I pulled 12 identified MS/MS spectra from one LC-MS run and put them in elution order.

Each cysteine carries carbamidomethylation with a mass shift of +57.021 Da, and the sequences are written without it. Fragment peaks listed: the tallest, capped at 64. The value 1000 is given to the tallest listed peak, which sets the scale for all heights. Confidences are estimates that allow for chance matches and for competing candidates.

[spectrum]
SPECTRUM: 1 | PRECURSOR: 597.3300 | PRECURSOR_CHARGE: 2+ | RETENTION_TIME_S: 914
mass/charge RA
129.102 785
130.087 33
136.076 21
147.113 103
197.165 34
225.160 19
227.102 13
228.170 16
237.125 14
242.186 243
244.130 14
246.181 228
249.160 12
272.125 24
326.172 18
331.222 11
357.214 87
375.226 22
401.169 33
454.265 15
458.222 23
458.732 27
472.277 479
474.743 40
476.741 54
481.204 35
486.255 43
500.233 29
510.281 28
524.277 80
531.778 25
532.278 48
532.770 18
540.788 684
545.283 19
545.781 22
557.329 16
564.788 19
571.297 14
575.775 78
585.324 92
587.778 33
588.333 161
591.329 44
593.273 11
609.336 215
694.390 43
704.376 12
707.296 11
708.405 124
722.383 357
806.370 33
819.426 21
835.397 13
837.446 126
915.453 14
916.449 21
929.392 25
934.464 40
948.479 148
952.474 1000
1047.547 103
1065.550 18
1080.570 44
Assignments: y1 at 147.113, y2 at 246.181, y3 at 375.226, y4 at 472.277, y5 at 609.336, y6 at 708.405, y7 at 837.446, y8 at 952.474, y8++ at 476.741, y9 at 1080.570, y9++ at 540.788, b2 at 242.186, b3 at 357.214, b4 at 486.255, b5 at 585.324, b6 at 722.383, b8 at 948.479, b8++ at 474.743, b9 at 1047.547, b9++ at 524.277, y1-H2O at 129.102, y1-NH3 at 130.087, y2-H2O at 228.170, y4-H2O at 454.265, y5-H2O at 591.329, y8-H2O at 934.464, y9-H2O++ at 531.778, y9-NH3++ at 532.278, b2-NH3 at 225.160, b6-H2O at 704.376, a5 at 557.329, a6 at 694.390, internal-PE at 227.102, internal-KD at 244.130, internal-PEV at 326.172, internal-DEVH at 481.204
Putative peptide: IKDEVHPEVK
How sure: 99%
Monoisotopic mass: 1192.6452 Da
Share of listed intensity explained: 87%

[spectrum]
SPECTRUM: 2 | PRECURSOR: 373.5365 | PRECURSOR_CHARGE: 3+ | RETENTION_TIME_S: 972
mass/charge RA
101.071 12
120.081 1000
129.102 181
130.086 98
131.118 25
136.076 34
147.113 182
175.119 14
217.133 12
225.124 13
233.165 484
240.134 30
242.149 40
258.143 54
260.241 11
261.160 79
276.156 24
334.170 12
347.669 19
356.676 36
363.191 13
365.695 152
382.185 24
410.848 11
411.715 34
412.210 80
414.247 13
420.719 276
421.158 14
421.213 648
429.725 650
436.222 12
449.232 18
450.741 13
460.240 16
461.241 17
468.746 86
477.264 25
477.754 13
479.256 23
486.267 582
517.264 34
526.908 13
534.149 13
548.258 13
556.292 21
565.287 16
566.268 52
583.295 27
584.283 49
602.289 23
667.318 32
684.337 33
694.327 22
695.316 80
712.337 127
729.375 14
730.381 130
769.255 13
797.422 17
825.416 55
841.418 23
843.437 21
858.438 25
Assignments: y1 at 147.113, y2 at 276.156, y3 at 363.191, y4 at 460.240, y5 at 517.264, y7 at 730.381, y7++ at 365.695, y8 at 858.438, y8++ at 429.725, y9++ at 486.267, b2 at 261.160, y1-H2O at 129.102, y1-NH3 at 130.086, y2-H2O at 258.143, y8-NH3 at 841.418, y8-H2O++ at 420.719, y8-NH3++ at 421.213, y9-H2O++ at 477.264, y9-NH3++ at 477.754, a2 at 233.165, internal-LQ at 242.149, immonium Q at 101.071, immonium F at 120.081
Putative peptide: FLQGRGPSEK
How sure: 99%
Monoisotopic mass: 1117.5880 Da
Share of listed intensity explained: 80%

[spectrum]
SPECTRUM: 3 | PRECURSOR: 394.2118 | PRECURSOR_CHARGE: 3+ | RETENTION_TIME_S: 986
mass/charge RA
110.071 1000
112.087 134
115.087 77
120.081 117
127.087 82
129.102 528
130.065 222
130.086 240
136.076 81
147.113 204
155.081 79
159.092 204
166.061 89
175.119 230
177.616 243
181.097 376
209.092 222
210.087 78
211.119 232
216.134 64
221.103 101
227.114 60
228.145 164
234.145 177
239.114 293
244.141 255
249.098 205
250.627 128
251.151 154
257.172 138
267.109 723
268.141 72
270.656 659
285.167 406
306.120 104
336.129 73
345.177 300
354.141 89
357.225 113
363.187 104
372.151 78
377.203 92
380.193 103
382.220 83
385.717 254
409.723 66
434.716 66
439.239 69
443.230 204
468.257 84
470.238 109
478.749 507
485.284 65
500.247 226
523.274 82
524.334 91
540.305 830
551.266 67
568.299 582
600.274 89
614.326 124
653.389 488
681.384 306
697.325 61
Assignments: y1 at 147.113, y2 at 234.145, y3 at 363.187, y4 at 500.247, y4++ at 250.627, b2 at 228.145, b3 at 285.167, b4 at 382.220, b5 at 568.299, b6 at 681.384, b7++ at 409.723, y1-H2O at 129.102, y1-NH3 at 130.086, y2-H2O at 216.134, y3-H2O at 345.177, b2-NH3 at 211.119, b3-NH3 at 268.141, a3 at 257.172, a5 at 540.305, a6 at 653.389, internal-HES-H2O at 336.129, internal-HES at 354.141, internal-IHE at 380.193, immonium H at 110.071, immonium R-NH3 at 112.087, immonium W at 159.092
Putative peptide: ARGPWIHESK
How sure: 99%
Monoisotopic mass: 1179.6149 Da
Share of listed intensity explained: 51%

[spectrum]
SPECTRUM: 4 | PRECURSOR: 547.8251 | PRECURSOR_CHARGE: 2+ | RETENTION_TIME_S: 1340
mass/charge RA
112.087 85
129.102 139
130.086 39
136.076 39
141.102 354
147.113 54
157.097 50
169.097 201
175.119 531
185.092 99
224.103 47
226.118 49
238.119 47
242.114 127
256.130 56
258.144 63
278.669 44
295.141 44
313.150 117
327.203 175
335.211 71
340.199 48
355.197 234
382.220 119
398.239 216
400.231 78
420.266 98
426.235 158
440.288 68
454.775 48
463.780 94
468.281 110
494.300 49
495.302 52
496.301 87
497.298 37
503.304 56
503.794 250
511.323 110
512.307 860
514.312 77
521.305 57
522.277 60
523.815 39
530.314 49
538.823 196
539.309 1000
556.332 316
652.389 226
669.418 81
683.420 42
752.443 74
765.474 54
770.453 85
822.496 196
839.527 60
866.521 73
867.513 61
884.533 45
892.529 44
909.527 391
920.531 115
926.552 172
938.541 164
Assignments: y1 at 175.119, y4 at 556.332, y5 at 669.418, y5++ at 335.211, y7 at 839.527, y7++ at 420.266, y8 at 926.552, y8++ at 463.780, y9++ at 512.307, b2 at 169.097, b3 at 256.130, b4 at 313.150, b5 at 426.235, b9 at 920.531, y5-NH3 at 652.389, y6-NH3 at 765.474, y7-NH3 at 822.496, y8-NH3 at 909.527, y8-H2O++ at 454.775, y9-H2O++ at 503.304, y9-NH3++ at 503.794, b3-H2O at 238.119, b4-H2O at 295.141, b6-H2O at 521.305, a2 at 141.102, a5 at 398.239, p-H2O++ at 538.823, internal-PS-CO at 157.097, internal-PS at 185.092, internal-PSG-H2O at 224.103, internal-PQ at 226.118, internal-PSG at 242.114, internal-SGL at 258.144, internal-PSGL at 355.197, internal-PQR at 382.220, internal-PSGLL at 468.281, internal-LPQR at 495.302, immonium R-NH3 at 112.087
Putative peptide: APSGLLPQRR
How sure: 99%
Monoisotopic mass: 1093.6356 Da
Share of listed intensity explained: 69%

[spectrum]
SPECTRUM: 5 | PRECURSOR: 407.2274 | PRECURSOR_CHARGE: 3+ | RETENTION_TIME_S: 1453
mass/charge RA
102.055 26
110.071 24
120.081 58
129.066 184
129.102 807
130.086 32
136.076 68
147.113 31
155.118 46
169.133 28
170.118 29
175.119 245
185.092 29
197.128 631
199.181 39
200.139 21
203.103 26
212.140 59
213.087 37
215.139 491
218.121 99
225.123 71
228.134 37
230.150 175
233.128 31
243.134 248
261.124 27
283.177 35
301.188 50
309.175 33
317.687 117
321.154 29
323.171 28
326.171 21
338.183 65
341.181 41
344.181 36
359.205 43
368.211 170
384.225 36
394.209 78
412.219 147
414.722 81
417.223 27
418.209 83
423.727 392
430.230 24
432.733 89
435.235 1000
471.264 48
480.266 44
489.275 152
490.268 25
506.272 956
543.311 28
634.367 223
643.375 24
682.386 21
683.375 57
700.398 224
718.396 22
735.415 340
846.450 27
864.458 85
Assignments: y1 at 175.119, y2 at 338.183, y3 at 435.235, y3++ at 218.121, y4 at 506.272, y5 at 634.367, y5++ at 317.687, y6 at 735.415, y6++ at 368.211, y7 at 864.458, y7++ at 432.733, y8++ at 489.275, b2 at 243.134, y2-NH3 at 321.154, y3-H2O at 417.223, y3-NH3 at 418.209, y5-NH3++ at 309.175, y6-H2O++ at 359.205, y7-H2O at 846.450, y7-H2O++ at 423.727, y8-H2O++ at 480.266, b2-H2O at 225.123, a1 at 102.055, a2 at 215.139, internal-KA at 200.139, internal-TK-H2O at 212.140, internal-TK at 230.150, internal-PY-CO at 233.128, internal-PY at 261.124, internal-TKA-H2O at 283.177, internal-TKA at 301.188, internal-LET-H2O at 326.171, internal-LET at 344.181, internal-ETKA at 430.230, immonium Y at 136.076
Putative peptide: EILETKAPYR
How sure: 99%
Monoisotopic mass: 1218.6608 Da
Share of listed intensity explained: 66%

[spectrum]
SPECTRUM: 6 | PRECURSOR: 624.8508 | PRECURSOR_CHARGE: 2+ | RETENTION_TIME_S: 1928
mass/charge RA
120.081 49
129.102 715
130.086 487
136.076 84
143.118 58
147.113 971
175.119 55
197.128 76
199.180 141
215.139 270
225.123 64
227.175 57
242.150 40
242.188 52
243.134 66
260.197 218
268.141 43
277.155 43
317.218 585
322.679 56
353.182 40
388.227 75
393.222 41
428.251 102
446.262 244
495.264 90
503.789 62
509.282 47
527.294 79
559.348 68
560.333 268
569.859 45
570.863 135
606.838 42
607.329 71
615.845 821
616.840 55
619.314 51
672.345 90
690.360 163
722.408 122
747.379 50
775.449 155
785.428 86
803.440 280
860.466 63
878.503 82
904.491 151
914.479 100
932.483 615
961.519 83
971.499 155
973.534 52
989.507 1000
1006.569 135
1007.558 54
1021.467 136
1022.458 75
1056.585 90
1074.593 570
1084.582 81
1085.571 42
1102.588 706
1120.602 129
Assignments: y1 at 147.113, y2 at 260.197, y3 at 317.218, y4 at 446.262, y5 at 559.348, y6 at 722.408, y7 at 878.503, y8 at 1006.569, y8++ at 503.789, y9++ at 560.333, b2 at 243.134, b4 at 527.294, b5 at 690.360, b6 at 803.440, b7 at 932.483, b8 at 989.507, b9 at 1102.588, y1-H2O at 129.102, y1-NH3 at 130.086, y2-H2O at 242.188, y4-H2O at 428.251, b2-H2O at 225.123, b3-H2O at 353.182, b4-H2O at 509.282, b5-H2O at 672.345, b6-H2O at 785.428, b6-H2O++ at 393.222, b7-H2O at 914.479, b8-H2O at 971.499, b9-H2O at 1084.582, b9-NH3 at 1085.571, a2 at 215.139, a6 at 775.449, a7 at 904.491, a9 at 1074.593, p-H2O++ at 615.845, internal-LQ at 242.150, internal-YI at 277.155, immonium Y at 136.076
Putative peptide: ELQRYIEGLK
How sure: 99%
Monoisotopic mass: 1247.6874 Da
Share of listed intensity explained: 84%

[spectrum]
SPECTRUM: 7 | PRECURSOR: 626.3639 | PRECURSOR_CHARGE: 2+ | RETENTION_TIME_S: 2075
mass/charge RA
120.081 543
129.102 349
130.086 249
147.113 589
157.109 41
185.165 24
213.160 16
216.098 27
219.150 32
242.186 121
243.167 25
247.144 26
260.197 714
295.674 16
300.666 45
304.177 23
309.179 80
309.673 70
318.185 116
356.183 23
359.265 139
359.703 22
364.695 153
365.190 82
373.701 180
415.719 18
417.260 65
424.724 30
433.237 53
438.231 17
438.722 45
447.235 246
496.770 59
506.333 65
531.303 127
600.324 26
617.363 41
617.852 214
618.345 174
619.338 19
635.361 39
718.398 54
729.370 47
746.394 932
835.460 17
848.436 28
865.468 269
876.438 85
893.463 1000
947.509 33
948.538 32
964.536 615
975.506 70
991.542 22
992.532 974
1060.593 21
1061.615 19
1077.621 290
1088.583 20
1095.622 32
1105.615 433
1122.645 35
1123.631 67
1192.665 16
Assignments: y1 at 147.113, y2 at 260.197, y3 at 359.265, y4 at 506.333, y7 at 835.460, y9 at 1095.622, b2 at 304.177, b3 at 417.260, b4 at 531.303, b5++ at 309.673, b6 at 746.394, b6++ at 373.701, b7 at 893.463, b7++ at 447.235, b8 at 992.532, b8++ at 496.770, b9 at 1105.615, y1-H2O at 129.102, y1-NH3 at 130.086, y2-H2O at 242.186, y2-NH3 at 243.167, b5-H2O at 600.324, b5-H2O++ at 300.666, b6-NH3 at 729.370, b6-H2O++ at 364.695, b6-NH3++ at 365.190, b7-NH3 at 876.438, b7-H2O++ at 438.231, b7-NH3++ at 438.722, b8-NH3 at 975.506, b9-NH3 at 1088.583, a6 at 718.398, a7 at 865.468, a8 at 964.536, a9 at 1077.621, p-H2O++ at 617.363, p-NH3++ at 617.852, internal-VL-CO at 185.165, internal-VL at 213.160, internal-SQ at 216.098, internal-FV-CO at 219.150, internal-FV at 247.144, immonium F at 120.081
Putative peptide: RFINSQFVLK
How sure: 99%
Monoisotopic mass: 1250.7135 Da
Share of listed intensity explained: 91%

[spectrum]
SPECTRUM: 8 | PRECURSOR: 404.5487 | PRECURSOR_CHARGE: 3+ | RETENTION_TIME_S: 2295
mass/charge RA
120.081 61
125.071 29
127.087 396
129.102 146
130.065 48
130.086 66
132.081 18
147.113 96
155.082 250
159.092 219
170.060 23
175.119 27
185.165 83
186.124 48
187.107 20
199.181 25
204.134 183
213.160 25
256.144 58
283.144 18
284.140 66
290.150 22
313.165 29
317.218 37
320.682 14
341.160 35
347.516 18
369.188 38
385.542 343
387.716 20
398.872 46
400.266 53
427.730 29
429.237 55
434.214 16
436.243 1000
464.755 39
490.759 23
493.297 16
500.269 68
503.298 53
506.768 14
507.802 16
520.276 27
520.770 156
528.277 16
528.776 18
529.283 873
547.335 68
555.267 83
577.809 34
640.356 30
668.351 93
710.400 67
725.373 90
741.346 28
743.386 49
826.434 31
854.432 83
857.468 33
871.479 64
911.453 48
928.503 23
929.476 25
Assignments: y1 at 147.113, y2 at 204.134, y3 at 317.218, y4 at 503.298, y6++ at 387.716, y7 at 871.479, y7++ at 436.243, y8++ at 529.283, y9++ at 577.809, y9+++ at 385.542, b2 at 155.082, b3 at 341.160, y1-H2O at 129.102, y1-NH3 at 130.086, y2-H2O at 186.124, y2-NH3 at 187.107, y7-NH3++ at 427.730, y8-H2O++ at 520.276, y8-NH3++ at 520.770, a2 at 127.087, a3 at 313.165, p-NH3+++ at 398.872, internal-PW-CO at 256.144, internal-PW at 284.140, internal-PRD at 369.188, internal-WPRD at 555.267, internal-PRDWL at 668.351, internal-PRDWLG at 725.373, immonium W at 159.092
Putative peptide: GPWPRDWLGK
How sure: 99%
Monoisotopic mass: 1210.6247 Da
Share of listed intensity explained: 79%
Likely co-fragmented peptide: VIAAFYFPKR, charge 3, m/z 404.57; its peaks: y1 at 175.119, b2 at 213.160, y3 at 400.266, y4 at 547.335, y5 at 710.400, y6 at 857.468, y7 at 928.503

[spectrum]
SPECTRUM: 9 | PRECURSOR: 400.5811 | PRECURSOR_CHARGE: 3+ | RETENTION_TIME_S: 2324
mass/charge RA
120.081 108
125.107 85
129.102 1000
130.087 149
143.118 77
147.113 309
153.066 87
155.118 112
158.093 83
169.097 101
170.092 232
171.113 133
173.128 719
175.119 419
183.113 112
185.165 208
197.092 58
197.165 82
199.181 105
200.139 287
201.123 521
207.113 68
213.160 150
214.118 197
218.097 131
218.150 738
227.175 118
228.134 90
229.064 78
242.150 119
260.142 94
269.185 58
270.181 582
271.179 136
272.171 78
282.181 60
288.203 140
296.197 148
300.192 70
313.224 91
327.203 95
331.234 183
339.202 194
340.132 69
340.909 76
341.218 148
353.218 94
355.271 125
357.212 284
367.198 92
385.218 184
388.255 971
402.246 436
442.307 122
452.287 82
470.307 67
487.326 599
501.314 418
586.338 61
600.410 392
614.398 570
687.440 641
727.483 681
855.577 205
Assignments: y1 at 175.119, y2 at 288.203, y3 at 402.246, y4 at 501.314, y5 at 614.398, y6 at 727.483, y7 at 855.577, b2 at 214.118, b5 at 586.338, y1-NH3 at 158.093, y2-NH3 at 271.179, y3-NH3 at 385.218, b2-NH3 at 197.092, internal-LVN at 327.203, internal-KLL at 355.271
Putative peptide: VNMKLLVNIR
How sure: 99%
Monoisotopic mass: 1198.7220 Da
Share of listed intensity explained: 26%

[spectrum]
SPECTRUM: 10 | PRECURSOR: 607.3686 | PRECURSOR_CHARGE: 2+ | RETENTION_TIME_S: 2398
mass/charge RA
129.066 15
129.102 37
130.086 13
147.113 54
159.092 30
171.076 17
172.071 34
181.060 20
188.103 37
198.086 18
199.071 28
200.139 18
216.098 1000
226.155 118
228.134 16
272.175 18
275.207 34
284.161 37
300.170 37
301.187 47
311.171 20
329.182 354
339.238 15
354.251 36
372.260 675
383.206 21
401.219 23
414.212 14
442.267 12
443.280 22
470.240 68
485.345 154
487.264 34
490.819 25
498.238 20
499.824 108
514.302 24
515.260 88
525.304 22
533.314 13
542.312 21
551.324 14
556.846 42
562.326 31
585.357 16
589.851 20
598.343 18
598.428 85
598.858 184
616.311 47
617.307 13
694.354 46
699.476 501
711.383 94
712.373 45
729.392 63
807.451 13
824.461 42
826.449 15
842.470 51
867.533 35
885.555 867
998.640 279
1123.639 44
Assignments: y1 at 147.113, y2 at 275.207, y3 at 372.260, y4 at 485.345, y5 at 598.428, y6 at 699.476, y7 at 885.555, y7++ at 443.280, y8 at 998.640, y8++ at 499.824, y9++ at 556.846, b2 at 216.098, b3 at 329.182, b4 at 515.260, b5 at 616.311, b6 at 729.392, b7 at 842.470, y1-H2O at 129.102, y1-NH3 at 130.086, y3-H2O at 354.251, y8-H2O++ at 490.819, b2-H2O at 198.086, b2-NH3 at 199.071, b3-H2O at 311.171, b4-NH3 at 498.238, b6-H2O at 711.383, b7-H2O at 824.461, a2 at 188.103, a3 at 301.187, a4 at 487.264, p-NH3++ at 598.858, internal-NI-CO at 200.139, internal-PK at 226.155, internal-NI at 228.134, internal-IW-CO at 272.175, internal-IW at 300.170, internal-IPK at 339.238, internal-IWT-H2O at 383.206, internal-IWT at 401.219, internal-NIW at 414.212, internal-IWTI at 514.302, immonium W at 159.092
Putative peptide: TNIWTIIPKK
How sure: 99%
Monoisotopic mass: 1212.7230 Da
Share of listed intensity explained: 90%

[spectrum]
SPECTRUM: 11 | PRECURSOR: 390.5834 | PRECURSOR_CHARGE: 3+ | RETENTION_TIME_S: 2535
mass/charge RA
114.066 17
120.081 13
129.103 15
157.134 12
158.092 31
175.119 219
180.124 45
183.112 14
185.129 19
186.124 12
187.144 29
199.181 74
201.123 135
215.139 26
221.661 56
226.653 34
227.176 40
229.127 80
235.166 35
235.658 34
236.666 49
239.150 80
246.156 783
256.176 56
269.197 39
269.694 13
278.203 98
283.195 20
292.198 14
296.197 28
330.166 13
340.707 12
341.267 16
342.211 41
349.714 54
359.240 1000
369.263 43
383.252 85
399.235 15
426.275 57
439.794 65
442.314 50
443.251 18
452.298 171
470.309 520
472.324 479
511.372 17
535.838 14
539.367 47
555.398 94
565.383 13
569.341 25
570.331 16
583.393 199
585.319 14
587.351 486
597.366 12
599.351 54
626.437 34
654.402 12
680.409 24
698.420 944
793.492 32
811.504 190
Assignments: y1 at 175.119, y2 at 246.156, y3 at 359.240, y3++ at 180.124, y4 at 472.324, y4++ at 236.666, y5 at 587.351, y9++ at 535.838, b2 at 256.176, b3 at 369.263, b4 at 470.309, b4++ at 235.658, b5 at 583.393, b5++ at 292.198, b6 at 698.420, b6++ at 349.714, b7 at 811.504, y1-NH3 at 158.092, y2-NH3 at 229.127, y3-NH3 at 342.211, y5-H2O at 569.341, b2-NH3 at 239.150, b2-NH3++ at 120.081, b4-H2O at 452.298, b4-H2O++ at 226.653, b5-H2O at 565.383, b5-H2O++ at 283.195, b6-H2O at 680.409, b6-H2O++ at 340.707, b7-H2O at 793.492, a3 at 341.267, a4 at 442.314, a5 at 555.398, internal-IA-CO at 157.134, internal-IA at 185.129, internal-LT-CO at 187.144, internal-LI-CO at 199.181, internal-LT at 215.139, internal-LI at 227.176, internal-TLD at 330.166, internal-LTLD at 443.251
Putative peptide: VRLTLDLIAR
How sure: 99%
Monoisotopic mass: 1168.7292 Da
Share of listed intensity explained: 87%

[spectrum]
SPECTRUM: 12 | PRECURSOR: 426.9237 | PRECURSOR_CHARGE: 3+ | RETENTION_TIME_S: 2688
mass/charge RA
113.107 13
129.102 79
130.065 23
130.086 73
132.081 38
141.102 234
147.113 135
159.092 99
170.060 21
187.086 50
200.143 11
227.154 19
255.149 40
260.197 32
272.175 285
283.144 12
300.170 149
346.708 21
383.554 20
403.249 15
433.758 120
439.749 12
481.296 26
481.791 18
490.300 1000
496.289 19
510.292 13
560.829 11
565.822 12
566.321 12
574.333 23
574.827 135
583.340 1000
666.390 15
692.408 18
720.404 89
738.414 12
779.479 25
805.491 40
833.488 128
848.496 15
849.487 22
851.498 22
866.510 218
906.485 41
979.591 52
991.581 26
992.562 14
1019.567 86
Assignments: y1 at 147.113, y2 at 260.197, y4 at 510.292, y5 at 666.390, y6 at 779.479, y7 at 866.510, y7++ at 433.758, y8 at 979.591, y8++ at 490.300, y9++ at 583.340, b2 at 300.170, b8 at 1019.567, y1-H2O at 129.102, y1-NH3 at 130.086, y7-H2O at 848.496, y7-NH3 at 849.487, y8-H2O++ at 481.296, y8-NH3++ at 481.791, y9-H2O++ at 574.333, y9-NH3++ at 574.827, a2 at 272.175, immonium W at 159.092
Putative peptide: IWLSLRSYLK
How sure: 99%
Monoisotopic mass: 1277.7496 Da
Share of listed intensity explained: 79%

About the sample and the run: Experimental condition: run type: standard. Acquired with HCD fragmentation. No biological sample was used; the peptides were synthesised.